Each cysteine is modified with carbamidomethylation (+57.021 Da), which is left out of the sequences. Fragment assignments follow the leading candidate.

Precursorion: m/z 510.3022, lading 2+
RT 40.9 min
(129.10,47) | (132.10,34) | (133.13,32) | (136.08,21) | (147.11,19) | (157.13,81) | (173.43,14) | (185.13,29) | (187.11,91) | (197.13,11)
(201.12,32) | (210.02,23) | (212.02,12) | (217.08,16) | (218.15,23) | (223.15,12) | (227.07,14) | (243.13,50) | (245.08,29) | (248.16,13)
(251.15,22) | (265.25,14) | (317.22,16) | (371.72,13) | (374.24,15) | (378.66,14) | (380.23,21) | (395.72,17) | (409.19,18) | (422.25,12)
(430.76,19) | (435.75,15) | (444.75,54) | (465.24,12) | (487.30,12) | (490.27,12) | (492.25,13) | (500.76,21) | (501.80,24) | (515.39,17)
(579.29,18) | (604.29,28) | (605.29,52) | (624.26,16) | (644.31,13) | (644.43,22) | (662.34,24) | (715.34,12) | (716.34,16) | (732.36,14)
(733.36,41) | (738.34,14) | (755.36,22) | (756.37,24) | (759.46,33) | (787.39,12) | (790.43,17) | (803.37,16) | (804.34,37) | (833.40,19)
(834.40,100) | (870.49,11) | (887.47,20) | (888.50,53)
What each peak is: 132.10: y1 +L, 755.36: y6, 887.47: y7 +K[+4.0251], 265.25: b2 +K[+4.0251]K[+4.0251], 515.39: b4 +HL, 644.43: b5 +E, 759.46: b6 +D, 380.23: b6++, 888.50: b7 +E, 444.75: b7++, 243.13: y2-H2O, 371.72: b6-NH3++, 870.49: b7-H2O, 435.75: b7-H2O++
Hits: {"K[+4.0251]K[+4.0251]HLEDEL": 0.99}
PTMs: a SILAC label on K1 and a SILAC label on K2
Molecular formula: C44H66[2H]8N12O15
Theoretical neutral mass: 1018.5899 Da
Precursor mass error: -0.0 ppm
Share of listed intensity explained: 24%
From protein: Thioredoxin domain-containing protein 12 (TXNDC12, O95881)
Location: 165-172
Protein's organism: Homo sapiens
Observed mass: 1018.590 Da
Order not shown by the fragments: H3-L4

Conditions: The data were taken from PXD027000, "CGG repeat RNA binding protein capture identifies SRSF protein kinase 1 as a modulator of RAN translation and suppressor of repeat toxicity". Sample origin: Homo sapiens. The sample: strain: HEK293T; material: cells; extract: FLAG pull-down of PP7-tagged RNA. Proteolysis was carried out with trypsin. Run on Orbitrap Fusion, fragmented with HCD.